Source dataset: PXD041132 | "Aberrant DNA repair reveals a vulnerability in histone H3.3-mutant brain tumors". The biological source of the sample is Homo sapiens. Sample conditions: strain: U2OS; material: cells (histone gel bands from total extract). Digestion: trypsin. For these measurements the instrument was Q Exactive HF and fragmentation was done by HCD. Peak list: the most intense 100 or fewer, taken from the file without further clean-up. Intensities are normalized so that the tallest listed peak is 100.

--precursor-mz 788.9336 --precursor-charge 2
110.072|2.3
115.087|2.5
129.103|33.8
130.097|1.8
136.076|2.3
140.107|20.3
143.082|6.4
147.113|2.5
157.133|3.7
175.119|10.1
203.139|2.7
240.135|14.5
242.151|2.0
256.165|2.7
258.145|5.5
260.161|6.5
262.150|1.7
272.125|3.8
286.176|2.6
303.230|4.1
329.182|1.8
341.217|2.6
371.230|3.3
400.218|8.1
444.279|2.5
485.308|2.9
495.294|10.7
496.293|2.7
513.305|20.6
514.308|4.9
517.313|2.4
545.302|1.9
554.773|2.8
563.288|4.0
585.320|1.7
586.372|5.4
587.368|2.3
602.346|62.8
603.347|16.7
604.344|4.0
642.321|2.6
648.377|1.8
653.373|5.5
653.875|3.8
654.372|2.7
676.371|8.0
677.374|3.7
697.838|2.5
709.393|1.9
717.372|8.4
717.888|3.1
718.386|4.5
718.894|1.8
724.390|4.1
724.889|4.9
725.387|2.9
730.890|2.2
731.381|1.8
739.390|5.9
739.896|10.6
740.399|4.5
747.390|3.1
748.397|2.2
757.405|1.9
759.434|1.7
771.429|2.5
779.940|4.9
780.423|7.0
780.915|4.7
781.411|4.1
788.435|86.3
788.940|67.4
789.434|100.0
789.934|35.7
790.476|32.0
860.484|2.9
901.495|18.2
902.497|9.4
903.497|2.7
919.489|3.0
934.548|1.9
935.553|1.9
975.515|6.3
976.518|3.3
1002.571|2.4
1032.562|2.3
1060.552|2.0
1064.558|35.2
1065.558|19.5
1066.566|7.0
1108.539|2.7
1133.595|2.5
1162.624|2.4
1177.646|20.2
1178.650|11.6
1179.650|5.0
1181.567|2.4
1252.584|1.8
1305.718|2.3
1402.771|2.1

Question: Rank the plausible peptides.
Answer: AAEKLYLADPMKAR
Probability correct: 0.99

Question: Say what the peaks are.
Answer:
mz,ion
602.35,y5
1064.56,y9
513.31,b5
1177.65,y10
1065.56,y9 iso1
901.50,y8
603.35,y5 iso1
240.14,int EK-H2O
1178.65,y10 iso1
495.29,b5-H2O
175.12,y1
902.50,y8 iso1
717.37,y6
400.22,b4
676.37,b6
780.42,p-NH3(2+)
1066.57,y9 iso2
143.08,b2
975.52,b9
653.37,y11(2+)
258.15,int EK
1179.65,y10 iso2
514.31,b5 iso1
718.39,y12(2+) iso1
272.13,b3
653.88,y11(2+) iso1
677.37,b6 iso1
371.23,int EKL
976.52,b9 iso1
717.89,y12(2+)
860.48,b8
485.31,a5
903.50,y8 iso2
654.37,y11(2+) iso2
496.29,b5-H2O iso1
115.09,a2
136.08,immonium Y
648.38,a6
718.89,y12(2+) iso2
329.18,int AEK
585.32,y5-NH3

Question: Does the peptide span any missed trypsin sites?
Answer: Yes; the enzyme missed 2, after K4 and K12.